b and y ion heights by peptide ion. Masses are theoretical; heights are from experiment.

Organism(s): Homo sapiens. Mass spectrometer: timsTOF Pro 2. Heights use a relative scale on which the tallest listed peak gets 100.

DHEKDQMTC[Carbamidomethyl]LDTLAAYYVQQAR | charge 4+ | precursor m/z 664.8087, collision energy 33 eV
502.273;55 y4+
573.221;15 b9++
601.342;46 y5+
687.277;100 b11++
737.800;62 b12++
764.405;54 y6+
927.468;60 y7+
1069.542;6 y9+

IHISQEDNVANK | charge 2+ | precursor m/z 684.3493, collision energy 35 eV
251.150;37 b2+
261.156;35 y2+
364.234;100 b3+
545.304;56 y5+
579.325;4 b5+
660.331;58 y6+
708.367;23 b6+
789.374;40 y7+
823.394;37 b7+
917.432;70 y8+
937.437;35 b8+
1004.464;19 y9+
1036.506;24 b9+
1107.543;38 b10+
1117.548;37 y10+
1254.607;21 y11+

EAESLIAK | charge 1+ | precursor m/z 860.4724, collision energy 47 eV
331.234;38 y3+
417.162;35 b4+
444.318;49 y4+
530.246;100 b5+
531.350;60 y5+
643.330;60 b6+
660.393;72 y6+
714.367;41 b7+
731.430;39 y7+

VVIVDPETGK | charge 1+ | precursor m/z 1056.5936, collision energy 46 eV
199.144;72 b2+
305.182;100 y3+
312.228;20 b3+
531.277;54 y5+
646.304;51 y6+
745.373;37 y7+
858.457;36 y8+
910.488;25 b9+

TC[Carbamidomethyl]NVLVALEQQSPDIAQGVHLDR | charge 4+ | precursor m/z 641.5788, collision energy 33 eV
403.230;91 y3+
448.241;88 y8++
475.197;92 b4+
540.289;54 y4+
562.296;79 y10++
588.281;48 b5+
610.823;83 y11++
639.357;66 y5+
654.339;100 y12++
687.349;43 b6+
696.379;86 y6+
758.387;90 b7+
824.437;56 y7+
1008.559;60 y9+
1220.638;44 y11+

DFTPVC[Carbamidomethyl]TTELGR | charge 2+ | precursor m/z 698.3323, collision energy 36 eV
263.103;20 b2+
345.224;10 y3+
364.150;56 b3+
461.203;11 b4+
474.267;18 y4+
575.315;21 y5+
676.362;48 y6+
720.302;12 b6+
821.350;8 b7+
836.393;100 y7+
922.398;3 b8+
935.461;43 y8+
1032.514;96 y9+
1051.440;5 b9+
1133.562;9 y10+

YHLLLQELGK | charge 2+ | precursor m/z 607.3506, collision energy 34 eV
301.130;100 b2+
414.214;63 b3+
527.298;88 b4+
640.382;15 b5+
687.404;89 y6+
768.440;74 b6+
800.488;57 y7+
897.483;54 b7+
913.572;76 y8+
1010.567;64 b8+

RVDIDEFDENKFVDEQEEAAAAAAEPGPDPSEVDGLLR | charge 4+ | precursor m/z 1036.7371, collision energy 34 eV
599.309;100 y11++
672.404;43 y6+
676.346;89 y13++
728.357;62 b6+
740.868;81 y14++
776.386;84 y15++
926.423;51 b15++
1190.532;69 b20++
1197.611;11 y11+
1332.607;46 b24++
1351.685;26 y13+
1397.128;44 b25++
1480.728;15 y14+